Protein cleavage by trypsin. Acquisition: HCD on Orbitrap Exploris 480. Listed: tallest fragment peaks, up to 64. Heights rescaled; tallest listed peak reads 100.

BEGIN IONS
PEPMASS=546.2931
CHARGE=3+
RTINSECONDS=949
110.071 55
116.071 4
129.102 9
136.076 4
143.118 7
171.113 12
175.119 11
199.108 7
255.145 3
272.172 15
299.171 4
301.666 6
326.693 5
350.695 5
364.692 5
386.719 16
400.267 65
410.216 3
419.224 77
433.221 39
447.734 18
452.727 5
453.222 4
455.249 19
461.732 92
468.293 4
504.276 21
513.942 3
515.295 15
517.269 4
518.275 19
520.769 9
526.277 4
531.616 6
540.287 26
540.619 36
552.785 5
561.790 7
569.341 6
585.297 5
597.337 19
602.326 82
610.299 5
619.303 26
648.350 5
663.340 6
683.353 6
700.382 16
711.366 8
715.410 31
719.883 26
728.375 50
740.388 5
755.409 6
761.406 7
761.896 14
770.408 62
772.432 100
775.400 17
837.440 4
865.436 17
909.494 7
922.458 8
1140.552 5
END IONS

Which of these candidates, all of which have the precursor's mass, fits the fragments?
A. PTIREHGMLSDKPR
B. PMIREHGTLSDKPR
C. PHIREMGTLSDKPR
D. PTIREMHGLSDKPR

Answer: D

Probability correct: 99%
Identified fragments: 110.071: Imm-H, 171.113: a2+, 175.119: y1+, 199.108: b2+, 255.145: y2-NH3+, 272.172: y2+, 299.171: b5++, 301.666: y5++, 364.692: b6++, 386.719: y7++, 400.267: y3+, 433.221: b7++, 452.727: b8-H2O++, 453.222: b8-NH3++, 455.249: y8++, 461.732: b8++, 468.293: b4+, 513.942: y13+++, 515.295: y4+, 518.275: b9++, 520.769: y9++, 540.287: precursor-H2O+++, 540.619: precursor-NH3+++, 552.785: b10-H2O++, 561.790: b10++, 569.341: a5+, 597.337: b5+, 602.326: y5+, 610.299: b11-H2O++, 619.303: b11++, 663.340: y11++, 683.353: b12++, 700.382: a6+, 711.366: y12-NH3++, 715.410: y6+, 719.883: y12++, 728.375: b6+, 755.409: y7-NH3+, 761.406: y13-H2O++, 761.896: y13-NH3++, 770.408: y13++, 772.432: y7+, 837.440: a7+, 865.436: b7+, 909.494: y8+, 922.458: b8+